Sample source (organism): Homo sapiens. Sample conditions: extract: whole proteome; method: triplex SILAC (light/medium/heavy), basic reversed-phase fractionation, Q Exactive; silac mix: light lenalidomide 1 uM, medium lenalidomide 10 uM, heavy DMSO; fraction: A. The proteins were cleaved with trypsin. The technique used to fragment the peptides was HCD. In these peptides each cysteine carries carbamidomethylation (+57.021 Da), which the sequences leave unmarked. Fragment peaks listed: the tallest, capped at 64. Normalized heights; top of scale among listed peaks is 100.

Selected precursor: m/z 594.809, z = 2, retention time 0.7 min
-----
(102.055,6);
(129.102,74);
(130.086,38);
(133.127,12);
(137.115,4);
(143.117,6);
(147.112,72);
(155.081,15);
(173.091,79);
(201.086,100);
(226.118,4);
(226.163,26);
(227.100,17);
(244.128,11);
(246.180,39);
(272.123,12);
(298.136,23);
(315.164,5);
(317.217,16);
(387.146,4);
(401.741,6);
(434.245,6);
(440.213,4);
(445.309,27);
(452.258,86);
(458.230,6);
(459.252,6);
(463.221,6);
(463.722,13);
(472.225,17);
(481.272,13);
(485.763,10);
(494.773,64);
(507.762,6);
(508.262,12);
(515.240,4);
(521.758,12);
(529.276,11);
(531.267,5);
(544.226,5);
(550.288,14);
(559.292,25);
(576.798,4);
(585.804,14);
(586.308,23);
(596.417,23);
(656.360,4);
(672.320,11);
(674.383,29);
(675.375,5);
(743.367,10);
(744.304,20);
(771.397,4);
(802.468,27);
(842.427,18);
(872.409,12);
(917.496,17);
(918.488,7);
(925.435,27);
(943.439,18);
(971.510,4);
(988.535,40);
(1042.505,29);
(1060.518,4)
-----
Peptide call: AEADKNDKAVK - probable
Modifications: none
Elemental formula: C49H85N15O19
Monoisotopic mass: 1187.6146 Da
Bond coverage: 9 of 10
Measured neutral mass: 1187.603 Da
Peak labels:
* 201.086 = b2
* 173.091 = a2
* 129.102 = y1-H2O
* 147.112 = y1
* 494.773 = y9(2+)
* 988.535 = y9
* 246.180 = y2
* 130.086 = y1-NH3
* 674.383 = y6
* 1042.505 = b10
* 445.309 = y4
* 802.468 = y7
* 925.435 = b9-H2O
* 559.292 = y10(2+)
* 586.308 = precursor-NH3(2+)
* 744.304 = b7
* 943.439 = b9
* 917.496 = y8
* 472.225 = b9(2+)
* 317.217 = y3
* 585.804 = precursor-H2O(2+)
* 550.288 = y10-H2O(2+)
* 272.123 = b3
* 521.758 = b10(2+)
* 872.409 = b8
* 244.128 = a3
* 485.763 = y9-H2O(2+)
* 463.221 = b9-H2O(2+)
* 102.055 = imm(E)
* 459.252 = y8(2+)
* 401.741 = y7(2+)
* 315.164 = int ADK
* 656.360 = y6-H2O
* 387.146 = b4
* 515.240 = b5
* 971.510 = y9-NH3